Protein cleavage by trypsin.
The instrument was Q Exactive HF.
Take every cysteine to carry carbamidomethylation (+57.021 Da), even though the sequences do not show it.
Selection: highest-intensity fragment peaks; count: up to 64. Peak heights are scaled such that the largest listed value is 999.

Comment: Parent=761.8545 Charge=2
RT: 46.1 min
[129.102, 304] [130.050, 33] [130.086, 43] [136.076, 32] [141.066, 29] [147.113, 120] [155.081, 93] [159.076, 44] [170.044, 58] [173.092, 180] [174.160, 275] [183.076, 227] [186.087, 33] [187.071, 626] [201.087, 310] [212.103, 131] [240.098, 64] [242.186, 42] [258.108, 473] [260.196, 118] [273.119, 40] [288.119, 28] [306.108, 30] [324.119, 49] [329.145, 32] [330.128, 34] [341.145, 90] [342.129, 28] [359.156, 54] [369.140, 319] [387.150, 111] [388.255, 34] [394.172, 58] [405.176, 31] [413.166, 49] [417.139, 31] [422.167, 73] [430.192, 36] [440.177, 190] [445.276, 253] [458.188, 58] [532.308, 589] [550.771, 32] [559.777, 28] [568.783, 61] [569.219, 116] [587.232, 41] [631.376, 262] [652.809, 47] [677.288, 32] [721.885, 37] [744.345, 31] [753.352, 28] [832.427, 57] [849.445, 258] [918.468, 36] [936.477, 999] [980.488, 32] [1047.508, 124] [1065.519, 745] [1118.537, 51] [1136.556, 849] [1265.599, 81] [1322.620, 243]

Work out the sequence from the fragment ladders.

The neutral mass calculated from the precursor m/z 761.8545 and charge 2+ is 1521.694 Da.

y series, reading in from the C-terminus, initial value water plus a proton (19.018):
y1 147.113: +128.095 = K
y2 260.196: +113.083 = L/I
y3 388.255: +128.059 = Q
y4 445.276: +57.021 = G
y5 532.308: +87.032 = S
y6 631.376: +99.068 = V
y(n) 849.445: +218.069 = a gap (could be A + M(+15.99), or M + S, in either order)
y(n) 936.477: +87.032 = S
y(n) 1065.519: +129.042 = E
y(n) 1136.556: +71.037 = A
y(n) 1265.599: +129.043 = E
y(n) 1322.620: +57.021 = G
What is left from the last y ion to MH+: 200.08 = a gap (could be A + E, in either order)

Start at 1.007 (a proton) and follow the b series from the N-terminus:
b2 201.087: +200.080 = a gap (could be A + E, in either order)
b3 258.108: +57.021 = G
b4 387.150: +129.042 = E
b5 458.188: +71.038 = A
b6 587.232: +129.044 = E

These steps get as far as <gap 200.080>GEAES<gap 218.069>VSGQLK, leaving the gaps open. L = Leu or Ile.

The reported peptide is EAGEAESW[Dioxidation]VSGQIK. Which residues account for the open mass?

200.080 Da is EA, whose residues add up to 200.080.
218.069 Da is W[Dioxidation], whose residues add up to 218.069.
Total: 1521.695 Da calculated, 1521.694 Da from the precursor.

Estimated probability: 90%
Assigned peaks: 147.113 = y1; 260.196 = y2; 388.255 = y3; 445.276 = y4; 532.308 = y5; 631.376 = y6; 849.445 = y7; 936.477 = y8; 1065.519 = y9; 1136.556 = y10; 568.783 = y10++; 1265.599 = y11; 1322.620 = y12; 201.087 = b2; 258.108 = b3; 387.150 = b4; 458.188 = b5; 587.232 = b6; 129.102 = y1-H2O; 130.086 = y1-NH3; 242.186 = y2-H2O; 832.427 = y7-NH3; 918.468 = y8-H2O; 1047.508 = y9-H2O; 1118.537 = y10-H2O; 559.777 = y10-H2O++; 652.809 = y12-H2O++; 183.076 = b2-H2O; 240.098 = b3-H2O; 369.140 = b4-H2O; 440.177 = b5-H2O; 569.219 = b6-H2O; 173.092 = a2; 359.156 = a4; 430.192 = a5; 159.076 = int GE-CO; 186.087 = int GQ; 187.071 = int GE; 273.119 = int SGQ; 288.119 = int AES; 306.108 = int SW[Dioxidation]; 329.145 = int AGEA; 330.128 = int EAE; 405.176 = int SW[Dioxidation]V